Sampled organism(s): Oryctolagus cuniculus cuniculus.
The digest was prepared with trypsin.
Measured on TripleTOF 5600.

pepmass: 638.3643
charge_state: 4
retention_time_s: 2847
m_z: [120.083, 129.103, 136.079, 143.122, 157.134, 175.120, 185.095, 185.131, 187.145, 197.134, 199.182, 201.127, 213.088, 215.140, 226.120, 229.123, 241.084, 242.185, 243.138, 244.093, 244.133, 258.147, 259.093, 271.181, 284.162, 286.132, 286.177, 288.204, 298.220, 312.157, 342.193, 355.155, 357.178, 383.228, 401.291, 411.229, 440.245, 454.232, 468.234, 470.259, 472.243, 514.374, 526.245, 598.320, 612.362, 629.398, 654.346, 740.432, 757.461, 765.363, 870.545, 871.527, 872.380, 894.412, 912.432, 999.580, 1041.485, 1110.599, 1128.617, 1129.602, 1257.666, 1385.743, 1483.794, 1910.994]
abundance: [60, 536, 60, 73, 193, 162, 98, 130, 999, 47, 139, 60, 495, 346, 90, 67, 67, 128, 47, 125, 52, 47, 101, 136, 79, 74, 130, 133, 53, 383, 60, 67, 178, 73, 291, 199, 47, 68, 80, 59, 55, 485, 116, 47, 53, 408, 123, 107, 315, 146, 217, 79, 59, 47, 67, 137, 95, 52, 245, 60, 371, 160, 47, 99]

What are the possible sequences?
TLAIIKPDVVDKEEEIQDIILR
P(correct): 0.99

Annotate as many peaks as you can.
int. LA-CO: 157.134
y1: 175.120
int. LA: 185.131
a2: 187.145
int. PD: 213.088
b2: 215.140
int. EE-H2O: 241.084
int. IK: 242.185
int. QD: 244.093
int. KE: 258.147
int. EE: 259.093
y2-NH3: 271.181
b3: 286.177
y2: 288.204
int. PDV: 312.157
int. IQD: 357.178
y3: 401.291
int. VDKE: 472.243
y4: 514.374
y5-NH3: 612.362
y5: 629.398
int. PDVVDK: 654.346
y6-NH3: 740.432
y6: 757.461
y7: 870.545
y8: 999.580
y9-H2O: 1110.599
y9: 1128.617
y10: 1257.666
y11: 1385.743
y16: 1910.994

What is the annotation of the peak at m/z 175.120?
The m/z 175.120 peak is y1, meaning the last residue (R), charge 1+.

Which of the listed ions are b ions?
b2 and b3.

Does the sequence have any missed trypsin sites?
It contains 1, located after K12.

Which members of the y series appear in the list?
y1, y2, y3, y4, y5, y6, y7, y8, y9, y10, y11 and y16.